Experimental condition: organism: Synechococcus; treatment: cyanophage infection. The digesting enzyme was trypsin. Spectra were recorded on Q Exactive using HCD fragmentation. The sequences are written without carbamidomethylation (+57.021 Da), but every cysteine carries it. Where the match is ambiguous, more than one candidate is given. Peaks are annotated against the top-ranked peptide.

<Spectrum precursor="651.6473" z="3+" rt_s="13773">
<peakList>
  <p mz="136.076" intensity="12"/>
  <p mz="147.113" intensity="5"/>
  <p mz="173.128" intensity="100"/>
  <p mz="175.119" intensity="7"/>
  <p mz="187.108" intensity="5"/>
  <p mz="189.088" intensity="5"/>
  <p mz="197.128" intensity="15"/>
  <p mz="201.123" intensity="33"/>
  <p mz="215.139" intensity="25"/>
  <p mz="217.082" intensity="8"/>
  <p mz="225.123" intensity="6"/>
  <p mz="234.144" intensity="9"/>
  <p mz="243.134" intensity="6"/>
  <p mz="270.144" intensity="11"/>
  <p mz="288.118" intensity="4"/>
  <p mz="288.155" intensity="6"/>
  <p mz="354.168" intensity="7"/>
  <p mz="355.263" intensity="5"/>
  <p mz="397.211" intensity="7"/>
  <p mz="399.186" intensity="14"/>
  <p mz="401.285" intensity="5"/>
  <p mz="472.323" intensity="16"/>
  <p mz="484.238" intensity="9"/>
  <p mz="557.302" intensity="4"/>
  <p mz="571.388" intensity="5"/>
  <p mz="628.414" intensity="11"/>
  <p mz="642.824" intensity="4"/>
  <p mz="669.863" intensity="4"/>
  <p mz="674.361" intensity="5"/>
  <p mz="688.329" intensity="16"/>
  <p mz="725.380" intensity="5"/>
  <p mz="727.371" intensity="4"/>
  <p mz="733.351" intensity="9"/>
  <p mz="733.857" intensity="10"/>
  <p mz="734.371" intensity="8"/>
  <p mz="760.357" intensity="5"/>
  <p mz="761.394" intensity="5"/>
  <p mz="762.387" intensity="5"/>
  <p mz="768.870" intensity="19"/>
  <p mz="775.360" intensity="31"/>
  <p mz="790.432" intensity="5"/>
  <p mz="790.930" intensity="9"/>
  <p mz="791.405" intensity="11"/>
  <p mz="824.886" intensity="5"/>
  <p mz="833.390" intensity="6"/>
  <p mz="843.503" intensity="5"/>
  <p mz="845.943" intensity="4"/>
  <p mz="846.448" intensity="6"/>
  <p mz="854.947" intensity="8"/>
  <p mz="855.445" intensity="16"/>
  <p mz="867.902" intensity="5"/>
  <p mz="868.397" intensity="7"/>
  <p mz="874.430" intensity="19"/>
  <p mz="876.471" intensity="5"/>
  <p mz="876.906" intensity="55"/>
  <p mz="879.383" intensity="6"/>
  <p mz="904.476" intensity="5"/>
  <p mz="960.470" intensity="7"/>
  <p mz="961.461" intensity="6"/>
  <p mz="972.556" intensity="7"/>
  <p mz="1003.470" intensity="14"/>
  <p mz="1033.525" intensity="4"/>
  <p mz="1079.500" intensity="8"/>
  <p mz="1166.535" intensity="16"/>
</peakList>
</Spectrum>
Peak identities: 147.113 y_1, 234.144 y_2, 397.211 y_3, 484.238 y_4, 688.329 y_6, 775.360 y_7, 874.430 y_8, 1003.470 y_9, 1166.535 y_10, 733.351 y_13²⁺, 768.870 y_14²⁺, 833.390 y_15²⁺, 876.906 y_16²⁺, 201.123 b_2, 288.155 b_3, 1079.500 b_10, 760.357 y_14-NH3²⁺, 867.902 y_16-H2O²⁺, 868.397 y_16-NH3²⁺, 270.144 b_3-H2O, 399.186 b_4-H2O, 173.128 a_2, 187.108 VS internal, 189.088 SE-CO internal, 217.082 SE internal, 288.118 SEA internal, 136.076 Y immonium, 733.857 y_13²⁺ 13C
Call: SLSEAGNKYEVSGFSYSK, probability 99%
Mods: none
Molecular formula: C86H129N21O31
Share of listed intensity explained: 63%
Stretches of unproven order: S1-L2, G6-K8, G13-F14
Probably co-isolated: EIELEDHIENTGVALIR [z=3] - 175.119 y_1, 243.134 b_2, 401.285 y_3, 472.323 y_4, 571.388 y_5, 628.414 y_6, 843.503 y_8